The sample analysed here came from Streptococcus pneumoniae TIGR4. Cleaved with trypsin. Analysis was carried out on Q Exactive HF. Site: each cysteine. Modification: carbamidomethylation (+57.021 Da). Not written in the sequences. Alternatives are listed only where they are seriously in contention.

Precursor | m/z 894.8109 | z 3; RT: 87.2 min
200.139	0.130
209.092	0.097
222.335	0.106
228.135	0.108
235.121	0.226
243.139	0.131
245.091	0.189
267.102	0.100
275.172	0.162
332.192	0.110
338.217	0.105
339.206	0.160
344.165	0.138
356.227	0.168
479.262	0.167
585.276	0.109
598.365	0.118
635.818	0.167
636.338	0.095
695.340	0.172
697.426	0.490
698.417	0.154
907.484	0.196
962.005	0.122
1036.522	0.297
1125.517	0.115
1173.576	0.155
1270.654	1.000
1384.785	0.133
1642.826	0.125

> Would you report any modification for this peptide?
Yes. Reportable: oxidation on M8.

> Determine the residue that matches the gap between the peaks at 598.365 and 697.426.
Observed 99.061, residue mass 99.068, matched to valine (V).

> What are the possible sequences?
KNLIEVPM(ox)VGTTIPHEVLSEFGGAK
Conf.: near certain

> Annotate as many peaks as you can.
200.14 -> y2-H2O | 228.14 -> internal NL | 275.17 -> y3 | 332.19 -> y4 | 338.22 -> b3-H2O | 339.21 -> b3-NH3 | 344.17 -> internal VPM(ox) | 356.23 -> b3 | 479.26 -> y5 | 598.37 -> b5 | 635.82 -> y12²⁺ | 695.34 -> y7 | 697.43 -> b6 | 907.48 -> y9 | 1036.52 -> y10 | 1173.58 -> y11 | 1270.65 -> y12 | 1642.83 -> y16

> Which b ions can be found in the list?
b3, b5 and b6.

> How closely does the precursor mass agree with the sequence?
With a calculated m/z of 894.8106, the error comes to +0.4 ppm.